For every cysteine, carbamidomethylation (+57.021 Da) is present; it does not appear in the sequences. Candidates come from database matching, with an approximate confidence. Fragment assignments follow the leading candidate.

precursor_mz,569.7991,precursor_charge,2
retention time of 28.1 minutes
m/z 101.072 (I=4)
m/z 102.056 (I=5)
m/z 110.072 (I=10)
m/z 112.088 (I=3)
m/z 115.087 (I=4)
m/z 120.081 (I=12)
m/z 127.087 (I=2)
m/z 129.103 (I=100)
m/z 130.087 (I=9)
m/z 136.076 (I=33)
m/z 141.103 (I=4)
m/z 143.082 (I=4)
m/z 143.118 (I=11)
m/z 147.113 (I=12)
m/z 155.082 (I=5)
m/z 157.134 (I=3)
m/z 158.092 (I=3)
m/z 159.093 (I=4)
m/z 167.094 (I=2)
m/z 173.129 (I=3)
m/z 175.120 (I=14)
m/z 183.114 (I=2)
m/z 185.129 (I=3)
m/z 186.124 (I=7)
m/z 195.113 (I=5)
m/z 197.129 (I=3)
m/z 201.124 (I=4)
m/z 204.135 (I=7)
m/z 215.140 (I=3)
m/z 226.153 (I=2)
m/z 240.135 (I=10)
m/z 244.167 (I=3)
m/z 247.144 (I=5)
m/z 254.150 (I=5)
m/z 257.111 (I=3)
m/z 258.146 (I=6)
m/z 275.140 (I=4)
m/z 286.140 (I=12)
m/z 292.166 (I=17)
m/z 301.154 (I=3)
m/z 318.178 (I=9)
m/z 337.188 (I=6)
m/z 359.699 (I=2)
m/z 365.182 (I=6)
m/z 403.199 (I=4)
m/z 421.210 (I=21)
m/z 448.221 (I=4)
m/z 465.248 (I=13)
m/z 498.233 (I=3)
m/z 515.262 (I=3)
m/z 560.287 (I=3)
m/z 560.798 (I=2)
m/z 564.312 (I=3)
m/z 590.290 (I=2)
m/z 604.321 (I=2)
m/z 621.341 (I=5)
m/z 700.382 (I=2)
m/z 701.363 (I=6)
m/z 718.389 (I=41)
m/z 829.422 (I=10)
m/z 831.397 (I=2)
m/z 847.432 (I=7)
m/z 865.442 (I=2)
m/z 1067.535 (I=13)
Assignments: 147.113 = y1; 204.135 = y2; 318.178 = y3; 465.248 = y4; 564.312 = y5; 621.341 = y6; 718.389 = y7; 359.699 = y7++; 847.432 = y8; 292.166 = b2; 421.210 = b3; 129.103 = y1-H2O; 130.087 = y1-NH3; 186.124 = y2-H2O; 301.154 = y3-NH3; 448.221 = y4-NH3; 701.363 = y7-NH3; 829.422 = y8-H2O; 275.140 = b2-NH3; 403.199 = b3-H2O; 560.798 = precursor-H2O++; 127.087 = int PG-CO; 155.082 = int PG; 240.135 = int KE-H2O; 247.144 = int VF; 254.150 = int PGV; 258.146 = int KE; 515.262 = int PGVFN; 102.056 = E immonium; 120.081 = F immonium; 136.076 = Y immonium
Proposed peptide: YKEPGVFNGK, 99%
PTMs: none | Elemental formula: C53H79N13O15 | Calculated mass: 1137.5819 Da | Error: +1.6 ppm | Intensity explained: 71% | Bonds covered: 8 of 9 | Protein match: Flavin-containing monooxygenase 3 (FMO3, P31513) | Observed mass: 1137.584 Da | Order not fixed by the main ion series: Y1-K2

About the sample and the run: Derived from Homo sapiens. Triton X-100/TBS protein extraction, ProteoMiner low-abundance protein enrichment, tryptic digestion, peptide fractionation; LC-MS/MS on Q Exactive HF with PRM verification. The sample: material: liver tissue; method: LC-MS/MS, Q Exactive HF. Which fragmentation method? HCD.